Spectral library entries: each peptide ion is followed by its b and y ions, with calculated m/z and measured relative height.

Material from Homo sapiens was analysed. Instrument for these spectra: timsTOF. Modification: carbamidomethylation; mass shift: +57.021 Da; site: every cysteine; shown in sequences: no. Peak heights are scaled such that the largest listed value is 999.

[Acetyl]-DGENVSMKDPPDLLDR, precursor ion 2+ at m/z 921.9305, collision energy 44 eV
403.2299	879	y3
516.3140	999	y4
728.3937	819	y6
825.4465	256	y7
940.4734	393	y8
1018.4146	256	b9
1068.5684	427	y9
1286.6409	393	y11

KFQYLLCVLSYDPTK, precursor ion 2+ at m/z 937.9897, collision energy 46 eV
345.2133	806	y3
404.2292	532	b3
460.2402	330	y4
623.3035	752	y5
680.3766	550	b5
710.3356	559	y6
793.4607	431	b6
823.4196	367	y7
922.4880	385	y8
953.4913	458	b7
1052.5597	999	b8
1165.6438	798	b9
1195.6028	358	y10

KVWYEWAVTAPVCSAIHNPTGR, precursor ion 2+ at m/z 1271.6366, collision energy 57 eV
414.2500	909	b3
430.2408	752	y4
544.2838	595	y5
681.3427	999	y6
706.3559	730	b5
892.4352	270	b6
952.4959	292	y9
963.4723	528	b7
1211.5950	460	y11
1379.6848	707	y13

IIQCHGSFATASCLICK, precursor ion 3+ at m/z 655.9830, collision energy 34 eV
307.1435	521	y2
355.2340	239	b3
390.6908	802	y6²⁺
420.2275	990	y3
472.2263	709	b8²⁺
512.2517	213	y9²⁺
515.2646	367	b4
533.3116	802	y4
593.7873	692	b11²⁺
652.3235	427	b5
657.8127	845	y12²⁺
693.3422	376	y5
709.3450	188	b6
717.3187	487	b13²⁺
726.3421	794	y13²⁺
780.3743	726	y6
796.3770	410	b7
806.3575	717	y14²⁺
851.4114	213	y7
870.3867	999	y15²⁺
926.9288	658	y16²⁺
943.4454	418	b8
952.4590	640	y8
1014.4825	512	b9
1023.4962	487	y9
1115.5303	427	b10
1186.5674	196	b11

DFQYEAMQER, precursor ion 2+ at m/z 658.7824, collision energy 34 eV
263.1026	237	b2
304.1616	433	y2
391.1612	217	b3
432.2201	245	y3
554.2245	357	b4
563.2606	197	y4
634.2977	999	y5
683.2672	169	b5
754.3043	185	b6
763.3403	694	y6
926.4036	505	y7
1054.4623	169	y8
1201.5306	197	y9

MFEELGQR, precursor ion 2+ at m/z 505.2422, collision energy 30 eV
279.1162	210	b2
303.1775	122	y2
360.1990	371	y3
408.1588	182	b3
473.2831	420	y4
537.2014	46	b4
602.3256	526	y5
650.2854	55	b5
731.3682	999	y6
878.4366	681	y7

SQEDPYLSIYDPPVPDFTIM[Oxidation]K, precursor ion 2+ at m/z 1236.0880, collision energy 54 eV
508.2799	783	y4
557.2202	855	b5
655.3484	711	y5
720.2835	958	b6
833.3676	587	b7
867.4280	690	y7
920.3996	196	b8
1033.4836	556	b9
1063.5492	360	y9
1160.6021	227	y10
1196.5470	999	b10
1275.6289	525	y11
1311.5740	93	b11
1438.6923	598	y12
1551.7764	443	y13
1604.7479	422	b14

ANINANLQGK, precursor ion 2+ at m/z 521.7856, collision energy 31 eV
299.1714	774	b3
332.1928	608	y3
413.2143	524	b4
445.2769	566	y4
484.2514	583	b5
559.3198	466	y5
630.3569	949	y6
711.3784	549	b7
744.3999	999	y7
857.4839	341	y8
971.5269	341	y9

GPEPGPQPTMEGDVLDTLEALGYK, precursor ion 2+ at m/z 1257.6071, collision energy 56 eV
480.2816	999	y4
551.3188	549	y5
663.3097	691	b7
894.4931	425	y8
1009.5201	191	y9
1121.4932	524	b11
1178.5146	483	b12
1522.7635	83	y14

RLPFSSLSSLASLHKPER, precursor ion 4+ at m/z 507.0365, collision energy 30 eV
270.1924	659	b2
301.1765	808	b5²⁺
333.6877	539	y5²⁺
401.2143	886	y3
401.2345	432	b7²⁺
469.2643	645	y8²⁺
514.3137	283	b4
529.3093	680	y4
569.3224	708	y10²⁺
601.3456	418	b5
612.8384	489	y11²⁺
666.3682	432	y5
688.3777	999	b6
779.4523	559	y6
801.4617	191	b7
861.4885	482	b16²⁺
866.4843	276	y7
937.5214	290	y8
1224.6696	397	y11

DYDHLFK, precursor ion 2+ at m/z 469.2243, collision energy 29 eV
279.0975	413	b2
294.1812	363	y2
394.1245	590	b3
407.2653	395	y3
531.1834	527	b4
544.3242	150	y4
644.2675	413	b5
659.3511	999	y5
791.3359	331	b6
822.4145	309	y6

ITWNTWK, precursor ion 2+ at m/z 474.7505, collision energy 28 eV
333.1921	347	y2
401.2183	310	b3
434.2398	463	y3
515.2612	321	b4
548.2827	326	y4
734.3621	999	y5
835.4097	820	y6

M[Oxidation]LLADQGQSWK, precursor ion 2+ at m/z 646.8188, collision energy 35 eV
261.1267	873	b2
374.2108	510	b3
420.2242	776	y3
445.2479	335	b4
605.3042	363	y5
733.3628	622	y6
848.3897	342	y7
873.4135	454	b8
919.4268	999	y8
1032.5109	734	y9
1145.5950	377	y10